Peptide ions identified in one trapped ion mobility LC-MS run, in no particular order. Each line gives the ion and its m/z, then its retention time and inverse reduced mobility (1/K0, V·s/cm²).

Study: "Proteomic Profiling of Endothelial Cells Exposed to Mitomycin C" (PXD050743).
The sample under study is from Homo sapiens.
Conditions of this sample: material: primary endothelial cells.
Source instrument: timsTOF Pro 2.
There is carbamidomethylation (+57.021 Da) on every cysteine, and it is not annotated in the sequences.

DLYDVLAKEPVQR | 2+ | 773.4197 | 37.0 min | 1.079
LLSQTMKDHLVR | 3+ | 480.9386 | 17.6 min | 0.814
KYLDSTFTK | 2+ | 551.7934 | 15.2 min | 0.892
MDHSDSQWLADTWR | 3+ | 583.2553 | 34.9 min | 0.811
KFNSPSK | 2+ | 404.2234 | 8.1 min | 0.776
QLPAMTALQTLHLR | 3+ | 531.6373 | 51.2 min | 0.860
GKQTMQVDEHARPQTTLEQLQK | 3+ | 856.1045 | 18.7 min | 0.999
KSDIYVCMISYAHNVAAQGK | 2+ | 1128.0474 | 40.6 min | 1.311
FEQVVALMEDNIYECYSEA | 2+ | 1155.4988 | 59.2 min | 1.246
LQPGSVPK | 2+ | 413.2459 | 10.7 min | 0.757
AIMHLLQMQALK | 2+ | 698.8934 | 41.1 min | 1.032
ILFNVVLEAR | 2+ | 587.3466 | 51.5 min | 0.921
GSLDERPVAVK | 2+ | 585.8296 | 12.4 min | 0.920
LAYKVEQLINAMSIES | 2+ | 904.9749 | 54.8 min | 1.133
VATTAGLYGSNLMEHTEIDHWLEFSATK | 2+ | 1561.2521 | 55.3 min | 1.525
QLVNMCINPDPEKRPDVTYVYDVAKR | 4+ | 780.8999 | 39.3 min | 0.977